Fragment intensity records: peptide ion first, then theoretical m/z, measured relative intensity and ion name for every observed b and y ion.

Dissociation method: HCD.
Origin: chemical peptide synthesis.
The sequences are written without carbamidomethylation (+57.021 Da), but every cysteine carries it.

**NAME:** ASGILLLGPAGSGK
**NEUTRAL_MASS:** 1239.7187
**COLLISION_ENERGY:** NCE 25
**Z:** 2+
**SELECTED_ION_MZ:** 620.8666
m/z,intensidad,asignación
147.11,6,y1
159.08,15,b2
204.13,19,y2
216.10,26,b3
291.17,16,y3
329.18,204,b4
348.19,34,y4
400.24,4,y9^2
419.22,4,y5
442.27,216,b5
456.78,14,y10^2
513.32,7,y11^2
516.28,207,y6
541.83,5,y12^2
555.35,289,b6
573.30,999,y7
585.35,6,y13^2
668.43,163,b7
686.38,555,y8
725.46,42,b8
799.47,416,y9
893.55,4,b10
912.55,436,y10
950.57,4,b11
1025.64,10,y11
1037.60,4,b12
1082.66,24,y12
1094.62,2,b13
1169.69,1,y13
END

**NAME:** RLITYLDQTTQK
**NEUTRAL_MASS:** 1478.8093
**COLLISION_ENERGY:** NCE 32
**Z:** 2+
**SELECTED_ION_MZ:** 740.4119
m/z,intensidad,asignación
147.11,206,y1
270.19,33,b2
275.17,166,y2
376.22,217,y3
380.74,34,b6^2
383.28,126,b3
438.25,42,b7^2
477.27,103,y4
484.32,79,b4
502.28,12,b8^2
552.81,65,b9^2
605.33,159,y5
647.39,255,b5
720.35,65,y6
760.47,338,b6
833.44,34,y7
875.50,999,b7
996.50,35,y8
1003.56,303,b8
1097.55,44,y9
1104.60,209,b9
1205.65,257,b10
1210.63,24,y10
1323.72,22,y11
1333.71,152,b11
END

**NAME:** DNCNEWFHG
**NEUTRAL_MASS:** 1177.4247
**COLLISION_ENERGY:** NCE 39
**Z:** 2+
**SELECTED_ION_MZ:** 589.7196
m/z,intensidad,asignación
213.10,999,y2
230.08,215,b2
360.17,434,y3
390.11,49,b3
546.25,134,y4
675.29,54,y5
789.33,52,y6
949.36,44,y7
END

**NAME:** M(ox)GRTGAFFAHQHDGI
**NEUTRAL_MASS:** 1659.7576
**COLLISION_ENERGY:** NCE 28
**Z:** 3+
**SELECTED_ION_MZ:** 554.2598
m/z,intensidad,asignación
132.10,233,y1
189.12,212,y2
295.64,90,b6^2
304.15,170,y3
353.67,457,y6^2
369.17,236,b7^2
389.19,341,y7^2
441.21,229,y4
442.71,282,b8^2
462.72,310,y8^2
478.23,113,b9^2
519.23,46,b5
536.25,97,y9^2
546.76,282,b10^2
569.27,283,y5
590.27,455,b6
610.79,327,b11^2
650.81,32,y12^2
679.31,437,b12^2
706.33,504,y6
736.83,331,b13^2
737.34,999,b7
765.34,325,b14^2
777.36,402,y7
884.41,209,b8
924.43,136,y8
955.45,234,b9
1220.56,27,b11
END

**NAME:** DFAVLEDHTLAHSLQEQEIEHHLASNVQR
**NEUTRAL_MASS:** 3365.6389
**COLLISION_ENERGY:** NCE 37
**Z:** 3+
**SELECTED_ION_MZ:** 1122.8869
m/z,intensidad,asignación
175.12,186,y1
263.10,761,b2
303.18,62,y2
334.14,999,b3
402.25,48,y3
433.21,206,b4
462.75,94,y8^2
516.29,72,y4
531.28,100,y9^2
546.29,42,b5
595.80,21,y10^2
603.32,171,y5
652.35,28,y11^2
674.36,463,y6
718.84,30,b13^2
780.90,14,y13^2
787.44,474,y7
839.42,14,b15^2
845.42,19,y14^2
903.94,24,b16^2
909.45,25,y15^2
924.50,558,y8
927.42,73,b8
965.99,20,y16^2
967.97,19,b17^2
1009.51,86,y17^2
1028.47,80,b9
1032.49,54,b18^2
1061.56,328,y9
1078.04,104,y18^2
1089.03,12,b19^2
1113.55,86,y19^2
1141.55,51,b10
1170.10,44,y20^2
1190.60,198,y10
1212.59,98,b11
1220.62,59,y21^2
1289.15,49,y22^2
1303.69,121,y11
1346.66,21,y23^2
1347.15,30,b23^2
1349.65,31,b12
1411.18,26,y24^2
1432.73,65,y12
1436.68,19,b13
1467.73,27,y25^2
1549.76,15,b14
1560.79,60,y13
1689.83,47,y14
1817.89,28,y15
1930.97,22,y16
END